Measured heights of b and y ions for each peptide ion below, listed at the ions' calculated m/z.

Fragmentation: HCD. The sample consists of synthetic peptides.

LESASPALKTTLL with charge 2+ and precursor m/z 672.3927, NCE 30
132.102; 9 (y1)
243.134; 95 (b2)
245.186; 20 (y2)
330.166; 29 (b3)
401.203; 11 (b4)
428.779; 24 (y8++)
472.295; 7 (y9++)
488.235; 10 (b5)
575.376; 31 (y5)
615.851; 17 (y12++)
656.325; 5 (b7)
688.460; 15 (y6)
759.497; 9 (y7)
769.409; 4 (b8)
856.550; 100 (y8)
943.582; 34 (y9)
998.552; 5 (b10)
1014.619; 8 (y10)
1099.599; 14 (b11)
1101.651; 38 (y11)
1230.694; 6 (y12)

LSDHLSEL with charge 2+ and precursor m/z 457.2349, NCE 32
132.102; 86 (y1)
201.123; 11 (b2)
261.145; 3 (y2)
327.166; 2 (b6++)
348.177; 3 (y3)
453.209; 100 (b4)
461.261; 1 (y4)
566.293; 42 (b5)
598.320; 8 (y5)
653.325; 31 (b6)
713.346; 6 (y6)
782.368; 40 (b7)
800.378; 27 (y7)

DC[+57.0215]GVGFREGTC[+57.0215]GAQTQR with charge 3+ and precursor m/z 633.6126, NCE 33
175.119; 5 (y1)
276.065; 16 (b2)
303.178; 2 (y2)
333.086; 18 (b3)
404.225; 4 (y3)
410.690; 2 (y7++)
432.155; 2 (b4)
532.284; 5 (y4)
603.321; 3 (y5)
632.297; 6 (y11++)
660.342; 9 (y6)
705.831; 8 (y12++)
734.341; 93 (y13++)
783.876; 18 (y14++)
812.386; 100 (y15++)
820.373; 5 (y7)
921.421; 1 (y8)
978.442; 4 (y9)
1107.485; 4 (y10)

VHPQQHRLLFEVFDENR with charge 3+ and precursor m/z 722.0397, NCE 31
175.119; 2 (y1)
237.135; 34 (b2)
289.162; 4 (y2)
418.204; 5 (y3)
680.300; 2 (y5)
779.368; 2 (y6)
787.907; 2 (y12++)
851.937; 3 (y13++)
908.411; 1 (y7)
915.966; 2 (y14++)
964.492; 100 (y15++)
1055.479; 1 (y8)

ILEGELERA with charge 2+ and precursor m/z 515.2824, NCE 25
227.175; 42 (b2)
246.156; 3 (y2)
356.218; 7 (b3)
375.199; 5 (y3)
402.198; 3 (y7++)
458.740; 8 (y8++)
470.759; 2 (b8++)
488.283; 7 (y4)
542.282; 2 (b5)
617.325; 4 (y5)
674.347; 34 (y6)
803.389; 100 (y7)
916.473; 18 (y8)

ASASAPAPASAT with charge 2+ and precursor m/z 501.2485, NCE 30
120.066; 89 (y1)
159.076; 52 (b2)
191.103; 34 (y2)
230.114; 16 (b3)
278.135; 4 (y3)
317.146; 23 (b4)
388.183; 27 (b5)
446.225; 100 (y5)
485.235; 13 (b6)
517.262; 9 (y6)
556.273; 36 (b7)
614.314; 41 (y7)
653.325; 9 (b8)
685.352; 5 (y8)
724.362; 13 (b9)
772.384; 4 (y9)

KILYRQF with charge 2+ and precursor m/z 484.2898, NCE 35
166.086; 16 (y1)
242.186; 8 (b2)
294.145; 3 (y2)
355.270; 1 (b3)
450.246; 5 (y3)
613.309; 24 (y4)
726.393; 100 (y5)
839.477; 47 (y6)

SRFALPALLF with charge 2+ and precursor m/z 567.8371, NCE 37
166.086; 21 (y1)
244.140; 2 (b2)
279.170; 22 (y2)
336.695; 15 (b6++)
372.214; 7 (b7++)
428.756; 1 (b8++)
462.246; 5 (b4)
575.330; 26 (b5)
672.383; 2 (b6)
743.420; 100 (b7)
856.504; 89 (b8)
969.588; 7 (b9)

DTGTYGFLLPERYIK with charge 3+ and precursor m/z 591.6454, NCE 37
147.113; 7 (y1)
217.082; 14 (b2)
260.197; 1 (y2)
375.151; 1 (b4)
403.232; 11 (y6++)
459.774; 4 (y7++)
516.316; 1 (y8++)
579.361; 6 (y4)
589.850; 1 (y9++)
618.361; 4 (y10++)
699.893; 3 (y11++)
708.404; 3 (y5)
805.457; 100 (y6)
918.541; 31 (y7)
1031.625; 22 (y8)
1178.693; 5 (y9)
1235.715; 11 (y10)